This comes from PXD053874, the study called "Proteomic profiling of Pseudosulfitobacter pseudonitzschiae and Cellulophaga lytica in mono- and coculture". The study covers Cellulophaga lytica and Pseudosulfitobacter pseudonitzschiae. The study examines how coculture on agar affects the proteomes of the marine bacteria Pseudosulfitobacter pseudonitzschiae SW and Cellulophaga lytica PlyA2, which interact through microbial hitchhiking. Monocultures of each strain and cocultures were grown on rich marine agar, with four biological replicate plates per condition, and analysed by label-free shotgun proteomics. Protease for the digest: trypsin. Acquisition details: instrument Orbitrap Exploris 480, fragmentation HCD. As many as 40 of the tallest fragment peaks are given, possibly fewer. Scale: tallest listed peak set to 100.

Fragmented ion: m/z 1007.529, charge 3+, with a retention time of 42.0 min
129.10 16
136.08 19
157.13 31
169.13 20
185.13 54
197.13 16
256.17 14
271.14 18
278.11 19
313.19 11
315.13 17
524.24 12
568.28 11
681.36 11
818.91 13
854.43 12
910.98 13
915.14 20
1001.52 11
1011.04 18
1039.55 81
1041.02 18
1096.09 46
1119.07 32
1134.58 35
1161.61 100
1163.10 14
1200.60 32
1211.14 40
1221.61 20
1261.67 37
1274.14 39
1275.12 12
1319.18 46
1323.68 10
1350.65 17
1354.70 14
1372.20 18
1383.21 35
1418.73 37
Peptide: IAAGADTVMLGSLLAGTKESPGETIIYEGR
Conf.: confident, 99%
Chemical formula: C131H218N34O45S | Theoretical neutral mass: 3019.5536 Da | Matched intensity: 73% | Cleavages seen: 17 of 29 | From protein: Inosine-5'-monophosphate dehydrogenase (guaB, F0RFY9) | Residues: 354-383 | Organism: Cellulophaga lytica | Measured neutral mass: 3019.565 Da | Specificity: one end was not made by the enzyme
Fragment annotation:
136.08  immonium Y
157.13  a2
185.13  b2
256.17  b3
271.14  int(AAGA)
313.19  b4
315.13  int(AGAD)
524.24  y4
681.36  b8-H2O
818.91  y15++
854.43  y16++
910.98  y17++
1001.52  precursor-H2O+++
1011.04  y19++
1039.55  y20++
1096.09  y21++
1134.58  y10
1161.61  y22++
1211.14  y23++
1221.61  y11
1261.67  y24++
1319.18  y25++
1350.65  y12
1354.70  y26++
1383.21  y27++
1418.73  y28++